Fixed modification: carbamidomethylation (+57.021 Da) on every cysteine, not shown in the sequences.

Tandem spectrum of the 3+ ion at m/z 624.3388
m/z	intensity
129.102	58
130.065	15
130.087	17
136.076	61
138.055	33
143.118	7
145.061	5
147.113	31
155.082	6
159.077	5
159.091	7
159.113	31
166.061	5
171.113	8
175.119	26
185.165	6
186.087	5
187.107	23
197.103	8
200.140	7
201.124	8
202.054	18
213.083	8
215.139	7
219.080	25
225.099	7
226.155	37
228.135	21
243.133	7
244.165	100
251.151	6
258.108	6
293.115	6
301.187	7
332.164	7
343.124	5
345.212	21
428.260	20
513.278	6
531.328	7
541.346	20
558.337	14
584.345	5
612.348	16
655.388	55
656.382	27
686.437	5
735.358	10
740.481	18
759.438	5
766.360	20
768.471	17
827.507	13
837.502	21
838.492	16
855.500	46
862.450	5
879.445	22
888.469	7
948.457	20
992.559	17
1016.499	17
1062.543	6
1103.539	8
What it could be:
- RGITINISHIEYETPK (99%)
Molecular formula: C83H135N23O26
Matched intensity: 63%
Bond coverage: 10 of 15
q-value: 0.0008
Neutral mass: 1869.995 Da
Residues the ladder does not order: R1-T4, E11-E13
Annotated peaks: 244.165 [y2] | 136.076 [immonium Y] | 129.102 [y1-18] | 655.388 [b6] | 855.500 [b8] | 226.155 [y2-18] | 147.113 [y1] | 879.445 [y7] | 228.135 [internal IN] | 345.212 [y3] | 766.360 [y6] | 541.346 [b5] | 428.260 [b4] | 740.481 [a7] | 768.471 [b7] | 1016.499 [y8] | 992.559 [b9] | 130.087 [y1-17] | 827.507 [a8] | 171.113 [internal GI] | 201.124 [internal IS] | 1103.539 [y9] | 197.103 [b2-17] | 225.099 [internal SH] | 243.133 [internal IE] | 215.139 [internal IT] | 143.118 [internal GI-28] | 200.140 [internal IN-28] | 251.151 [internal HI] | 293.115 [internal EY]

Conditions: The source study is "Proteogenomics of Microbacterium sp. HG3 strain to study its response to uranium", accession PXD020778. Sample species: Microbacterium sp. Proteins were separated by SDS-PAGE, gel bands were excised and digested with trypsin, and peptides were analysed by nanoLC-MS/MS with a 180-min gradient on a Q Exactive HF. Sample conditions: strain: HG3. Digestion of the proteins employed trypsin. Spectra from Q Exactive HF.